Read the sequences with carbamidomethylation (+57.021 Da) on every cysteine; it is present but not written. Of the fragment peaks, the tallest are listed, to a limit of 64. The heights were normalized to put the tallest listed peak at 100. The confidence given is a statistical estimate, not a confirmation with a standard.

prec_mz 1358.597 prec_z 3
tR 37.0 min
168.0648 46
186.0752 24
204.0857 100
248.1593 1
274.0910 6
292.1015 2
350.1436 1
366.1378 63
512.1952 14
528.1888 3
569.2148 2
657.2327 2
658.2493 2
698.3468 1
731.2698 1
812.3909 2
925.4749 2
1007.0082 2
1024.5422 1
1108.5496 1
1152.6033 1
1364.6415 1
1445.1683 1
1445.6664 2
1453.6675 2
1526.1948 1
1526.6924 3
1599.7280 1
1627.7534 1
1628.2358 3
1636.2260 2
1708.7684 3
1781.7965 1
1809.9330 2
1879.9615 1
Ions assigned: {"248.1593": "y2 +TK", "698.3468": "y5 +TWY", "812.3909": "y6 +N", "925.4749": "y7 +L", "1024.5422": "y8 +V", "1152.6033": "y9 +Q", "168.0648": "HexNAc-2H2O oxonium", "186.0752": "HexNAc-H2O oxonium", "204.0857": "HexNAc oxonium", "274.0910": "NeuAc-H2O oxonium", "292.1015": "NeuAc oxonium", "366.1378": "HexHexNAc oxonium", "512.1952": "HexHexNAcFuc oxonium", "528.1888": "Hex2HexNAc oxonium", "657.2327": "HexHexNAcNeuAc oxonium", "1007.0082": "Y1++", "1108.5496": "Y2++", "1809.9330": "Y0"}
Assignment: LN[+2262.8143]DTTLQVLNTWYTK selected as M+1
Conf.: 90%
Modified residues: an N-glycan of composition HexNAc5Hex5Fuc1NeuAc1 on N2; Elemental formula: C169H270N26O88; Intensity explained: 90%; Precursor neutral mass: 4072.769 Da (M+1 peak)

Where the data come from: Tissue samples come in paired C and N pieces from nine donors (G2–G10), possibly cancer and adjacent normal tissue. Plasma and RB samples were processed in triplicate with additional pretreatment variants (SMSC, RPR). Digestion of the proteins employed trypsin. Acquired with HCD fragmentation.